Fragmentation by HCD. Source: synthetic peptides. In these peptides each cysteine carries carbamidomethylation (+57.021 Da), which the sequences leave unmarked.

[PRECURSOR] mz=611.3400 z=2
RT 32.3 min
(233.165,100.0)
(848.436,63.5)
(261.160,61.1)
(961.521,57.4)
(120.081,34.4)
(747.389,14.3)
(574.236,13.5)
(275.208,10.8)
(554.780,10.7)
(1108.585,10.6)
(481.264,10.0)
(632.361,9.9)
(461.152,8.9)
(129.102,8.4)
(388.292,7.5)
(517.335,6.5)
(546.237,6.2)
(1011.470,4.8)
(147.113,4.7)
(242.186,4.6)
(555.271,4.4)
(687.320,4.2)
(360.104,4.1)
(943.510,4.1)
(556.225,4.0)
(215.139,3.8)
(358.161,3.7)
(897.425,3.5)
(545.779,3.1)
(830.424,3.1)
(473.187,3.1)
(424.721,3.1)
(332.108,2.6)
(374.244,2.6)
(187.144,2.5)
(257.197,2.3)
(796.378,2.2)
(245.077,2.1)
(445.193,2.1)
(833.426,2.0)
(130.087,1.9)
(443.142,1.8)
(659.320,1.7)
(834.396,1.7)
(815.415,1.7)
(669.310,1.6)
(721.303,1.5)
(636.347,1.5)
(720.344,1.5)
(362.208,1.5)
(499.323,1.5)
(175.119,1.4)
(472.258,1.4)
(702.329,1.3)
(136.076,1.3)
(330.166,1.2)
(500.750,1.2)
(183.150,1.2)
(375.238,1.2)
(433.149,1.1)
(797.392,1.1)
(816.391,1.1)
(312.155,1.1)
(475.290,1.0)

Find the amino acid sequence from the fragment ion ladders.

Precursor (2+) at m/z 611.3400: neutral mass 1220.665 Da.

y-ion ladder, read starting at the C-terminus, from H2O plus a proton (19.018):
y1 147.113: +128.095 = K
y2 275.208: +128.095 = K
y3 388.292: +113.084 = L/I
y4 517.335: +129.043 = E
y5 632.361: +115.026 = D
y6 747.389: +115.028 = D
y7 848.436: +101.047 = T
y8 961.521: +113.085 = L/I
y9 1108.585: +147.064 = F
How far from the last y ion to MH+? 113.09 = L/I

Here is the b series, read from the N-terminus and starting from a proton (1.007):
b2 261.160: +260.153 = maybe F + L/I; order not shown
b3 374.244: +113.084 = L/I
b4 475.290: +101.046 = T
b(n) 834.396: +359.106 = residues left unassigned
Remaining mass between the last b ion and MH+ - H2O: 369.27 = residues left unassigned

The peptide comes out as LFITDDELKK, calculated mass 1220.665 Da. The mass differences alone cannot distinguish L from I.

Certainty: 0.99
Peaks accounted for: a2 at 233.17, y7 at 848.44, b2 at 261.16, y8 at 961.52, Imm-F at 120.08, y6 at 747.39, y2 at 275.21, y9 at 1108.59, y8 2+ at 481.26, y5 at 632.36, internal TDDE at 461.15, y1-H2O at 129.10, y3 at 388.29, y4 at 517.34, y1 at 147.11, internal LK at 242.19, internal DDE at 360.10, y8-H2O at 943.51, internal IT at 215.14, internal DEL at 358.16, y7-H2O at 830.42, internal DDEL at 473.19, y7 2+ at 424.72, internal TDD at 332.11, b3 at 374.24, internal IT-CO at 187.14, y2-H2O at 257.20, internal DE at 245.08, internal ITDD at 445.19, y1-NH3 at 130.09, b7 at 834.40, internal FIT at 362.21, y4-H2O at 499.32, y8-H2O 2+ at 472.26, internal ITD at 330.17, internal ITD-H2O at 312.16, b4 at 475.29
Probable second peptide in the scan: LPNTCNFSIR (2+), giving y1 at 175.12, y3 at 375.24, y5 at 636.35, y6 at 796.38, y7 at 897.43, y8 at 1011.47